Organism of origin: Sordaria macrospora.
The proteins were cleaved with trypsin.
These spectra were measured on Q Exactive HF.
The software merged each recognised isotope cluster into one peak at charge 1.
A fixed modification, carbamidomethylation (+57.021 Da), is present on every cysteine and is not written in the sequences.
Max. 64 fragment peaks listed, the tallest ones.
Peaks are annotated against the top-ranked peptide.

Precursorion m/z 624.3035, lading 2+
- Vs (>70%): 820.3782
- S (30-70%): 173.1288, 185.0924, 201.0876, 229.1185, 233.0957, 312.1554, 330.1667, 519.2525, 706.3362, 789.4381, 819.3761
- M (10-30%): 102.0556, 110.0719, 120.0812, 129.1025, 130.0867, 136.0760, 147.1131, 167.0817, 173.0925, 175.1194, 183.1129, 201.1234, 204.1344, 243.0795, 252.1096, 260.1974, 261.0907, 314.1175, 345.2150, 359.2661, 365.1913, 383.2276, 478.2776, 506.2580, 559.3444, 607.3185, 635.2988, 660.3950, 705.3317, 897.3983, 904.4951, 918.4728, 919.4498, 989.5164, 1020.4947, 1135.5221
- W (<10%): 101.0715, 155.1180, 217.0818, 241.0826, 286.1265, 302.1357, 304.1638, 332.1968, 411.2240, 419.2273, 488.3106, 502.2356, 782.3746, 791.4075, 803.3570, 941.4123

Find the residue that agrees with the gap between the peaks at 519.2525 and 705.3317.
Spacing 186.0792 -> tryptophan (W), residue mass 186.0793.

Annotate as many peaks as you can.
immonium Q 101.0715, immonium E 102.0556, y1 175.1194, a2 201.1234, b2 229.1185, y2 304.1638, b3-H2O 312.1554, b3 330.1667, b4-H2O 411.2240, y4 519.2525, y5 705.3317, y6 819.3761

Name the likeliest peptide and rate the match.
#1 LDTVNWSQER: very strong, 99%

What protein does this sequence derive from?
Elongation factor 1 alpha-like protein (SMACR_06156, A0A8S8ZEB7), residues 306 to 315.